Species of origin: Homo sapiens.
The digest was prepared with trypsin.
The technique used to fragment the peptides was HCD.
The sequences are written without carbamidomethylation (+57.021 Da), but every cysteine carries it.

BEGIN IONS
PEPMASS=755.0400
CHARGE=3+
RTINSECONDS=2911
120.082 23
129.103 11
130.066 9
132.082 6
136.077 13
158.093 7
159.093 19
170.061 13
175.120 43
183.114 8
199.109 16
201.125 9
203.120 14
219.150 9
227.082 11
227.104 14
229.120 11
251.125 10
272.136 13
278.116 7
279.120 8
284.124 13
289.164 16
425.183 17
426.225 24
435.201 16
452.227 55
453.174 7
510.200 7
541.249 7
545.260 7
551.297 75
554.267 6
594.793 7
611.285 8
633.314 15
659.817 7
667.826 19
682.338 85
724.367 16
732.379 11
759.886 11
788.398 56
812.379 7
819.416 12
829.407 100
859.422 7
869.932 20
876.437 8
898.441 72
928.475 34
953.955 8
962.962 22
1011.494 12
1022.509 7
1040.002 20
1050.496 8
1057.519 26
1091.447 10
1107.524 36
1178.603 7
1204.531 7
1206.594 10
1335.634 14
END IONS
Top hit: GANSFRVSGSSGVEVFMVYNR (firm)
Calculated mass: 2262.0852 Da
Bond coverage: 14 of 20
Organism: Homo sapiens
Neutral mass: 2262.098 Da
Fragment assignments: F immonium 120.082, Y immonium 136.077, y1-17 158.093, y1 175.120, int. VE-28 201.125, int. VE 229.120, int. FM-28 251.125, y2-17 272.136, int. YN 278.116, int. FM 279.120, y2 289.164, y3-17 435.201, y3 452.227, int. FMVY 541.249, b12-18(2+) 545.260, y4 551.297, b12(2+) 554.267, b13-18(2+) 594.793, b6 633.314, y5 682.338, b7 732.379, y6-17 812.379, b8 819.416, y6 829.407, b9 876.437, y7 928.475, a11 1022.509, b11 1050.496, y8 1057.519, b12 1107.524, a13 1178.603, b13 1206.594, b14 1335.634